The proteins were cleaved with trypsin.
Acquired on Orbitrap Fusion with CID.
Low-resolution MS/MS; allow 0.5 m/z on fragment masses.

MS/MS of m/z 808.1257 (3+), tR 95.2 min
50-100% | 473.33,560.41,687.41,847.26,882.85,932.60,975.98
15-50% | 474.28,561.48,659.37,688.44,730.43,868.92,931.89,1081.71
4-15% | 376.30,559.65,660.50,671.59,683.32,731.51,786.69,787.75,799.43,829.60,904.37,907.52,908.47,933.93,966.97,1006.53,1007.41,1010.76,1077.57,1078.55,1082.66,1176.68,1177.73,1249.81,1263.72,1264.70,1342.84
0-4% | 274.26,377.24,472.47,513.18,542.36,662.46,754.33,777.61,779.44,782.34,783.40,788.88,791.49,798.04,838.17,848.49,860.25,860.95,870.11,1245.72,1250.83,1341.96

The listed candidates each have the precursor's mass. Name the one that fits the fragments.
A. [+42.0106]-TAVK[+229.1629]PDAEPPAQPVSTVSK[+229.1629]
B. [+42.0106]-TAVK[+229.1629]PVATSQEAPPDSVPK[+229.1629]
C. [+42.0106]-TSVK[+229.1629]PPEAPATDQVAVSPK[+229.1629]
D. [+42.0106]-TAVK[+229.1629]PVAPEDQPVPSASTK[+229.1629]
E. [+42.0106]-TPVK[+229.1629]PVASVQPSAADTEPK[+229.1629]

Option C: [+42.0106]-TSVK[+229.1629]PPEAPATDQVAVSPK[+229.1629]. Matched b and y ions per candidate: 5 for A, 6 for B, 17 for C, 2 for D and 6 for E.

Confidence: 0.99
Peak assignments:
| m/z | ion |
|---|---|
| 376.30 | y1+ |
| 377.24 | y1+ iso1 |
| 473.33 | y2+ |
| 474.28 | y2+ iso1 |
| 542.36 | y3-H2O+ |
| 560.41 | y3+ |
| 561.48 | y3+ iso1 |
| 659.37 | y4+ |
| 660.50 | y4+ iso1 |
| 662.46 | y11-H2O++ |
| 671.59 | y11++ |
| 687.41 | b4+ |
| 688.44 | b4+ iso1 |
| 730.43 | y5+ |
| 731.51 | y5+ iso1 |
| 829.60 | y6+ |
| 847.26 | b14++ |
| 868.92 | y15++ |
| 882.85 | b15++ |
| 931.89 | b16++ |
| 966.97 | b17-NH3++ or b17-H2O++ |
| 975.98 | b17++ |
| 1081.71 | b8+ |
| 1082.66 | b8+ iso1 |
| 1249.81 | b10+ |
| 1250.83 | b10+ iso1 |